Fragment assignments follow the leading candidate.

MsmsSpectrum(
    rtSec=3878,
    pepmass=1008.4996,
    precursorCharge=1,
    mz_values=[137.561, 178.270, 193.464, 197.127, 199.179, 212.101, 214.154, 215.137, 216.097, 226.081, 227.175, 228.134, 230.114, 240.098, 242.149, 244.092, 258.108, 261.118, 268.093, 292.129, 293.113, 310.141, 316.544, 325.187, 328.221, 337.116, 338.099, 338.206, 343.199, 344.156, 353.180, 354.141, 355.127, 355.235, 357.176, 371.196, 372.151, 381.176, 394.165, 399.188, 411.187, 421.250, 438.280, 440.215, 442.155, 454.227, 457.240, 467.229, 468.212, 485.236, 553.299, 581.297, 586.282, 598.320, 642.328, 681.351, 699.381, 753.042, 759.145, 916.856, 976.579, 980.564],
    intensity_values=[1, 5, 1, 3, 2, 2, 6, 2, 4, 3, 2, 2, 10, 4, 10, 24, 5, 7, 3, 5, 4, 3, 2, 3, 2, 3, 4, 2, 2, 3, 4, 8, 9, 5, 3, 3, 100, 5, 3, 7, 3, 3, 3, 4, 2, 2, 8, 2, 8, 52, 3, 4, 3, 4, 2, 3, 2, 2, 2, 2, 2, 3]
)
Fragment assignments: int. IT-H2O at 197.13 | int. LI-CO at 199.18 | int. TQ-H2O at 212.10 | int. QL-CO at 214.15 | int. IT at 215.14 | a2 at 216.10 | int. LI at 227.18 | int. TQ at 230.11 | int. EQ-H2O at 240.10 | int. QL at 242.15 | b2 at 244.09 | int. EQ at 258.11 | y2-H2O at 292.13 | y2 at 310.14 | int. ITQ-H2O at 325.19 | int. LIT at 328.22 | int. ITQ at 343.20 | a3 at 344.16 | int. QLI at 355.24 | b3 at 372.15 | y3 at 411.19 | a4 at 457.24 | b4-H2O at 467.23 | b4-NH3 at 468.21 | b4 at 485.24 | b5-NH3 at 581.30 | b5 at 598.32 | b6-H2O at 681.35
Proposed peptide: NEQLITQY (leaning) or NEQLLTQY (doubtful)
The sequence fits with Ile and with Leu.

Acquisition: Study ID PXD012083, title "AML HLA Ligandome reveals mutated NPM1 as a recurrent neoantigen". The sample analysed here came from Homo sapiens. The sample: clinical group: acute myeloid leukemia; extract: HLA-bound peptides (immunoprecipitation). These are peptides measured without any protease digest. MS2 fragmentation method: HCD.